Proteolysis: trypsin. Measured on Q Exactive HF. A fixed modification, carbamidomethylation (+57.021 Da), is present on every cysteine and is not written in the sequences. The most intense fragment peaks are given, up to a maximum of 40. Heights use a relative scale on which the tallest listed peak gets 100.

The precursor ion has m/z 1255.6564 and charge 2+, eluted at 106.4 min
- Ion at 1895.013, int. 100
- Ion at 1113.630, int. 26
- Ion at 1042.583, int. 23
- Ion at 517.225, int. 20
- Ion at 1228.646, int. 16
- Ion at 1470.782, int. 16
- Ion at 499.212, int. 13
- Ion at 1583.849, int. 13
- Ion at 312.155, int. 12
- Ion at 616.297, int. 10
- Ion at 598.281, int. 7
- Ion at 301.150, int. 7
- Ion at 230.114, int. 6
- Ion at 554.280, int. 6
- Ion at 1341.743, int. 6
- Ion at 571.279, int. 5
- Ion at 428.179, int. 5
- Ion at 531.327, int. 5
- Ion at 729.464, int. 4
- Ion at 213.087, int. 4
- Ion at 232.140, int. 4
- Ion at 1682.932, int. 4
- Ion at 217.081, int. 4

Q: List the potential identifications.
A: SETQAVPDVIEIDAPTDVVSLVGR - very strong, 99%

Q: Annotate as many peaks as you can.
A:
232.140 → y2
531.327 → y5
729.464 → y7
1042.583 → y10
1113.630 → y11
1228.646 → y12
1341.743 → y13
1470.782 → y14
1583.849 → y15
1682.932 → y16
1895.013 → y18
217.081 → b2
517.225 → b5
616.297 → b6
428.179 → b4-H2O
499.212 → b5-H2O
598.281 → b6-H2O
213.087 → PD internal
230.114 → TQ internal
301.150 → TQA internal
312.155 → VPD internal
554.280 → PDVIE internal

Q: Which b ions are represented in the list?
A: b2, b5 and b6.

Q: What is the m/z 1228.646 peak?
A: m/z: 1228.646 | Ion: y12 | Description: the last 12 residues (DAPTDVVSLVGR), charge 1+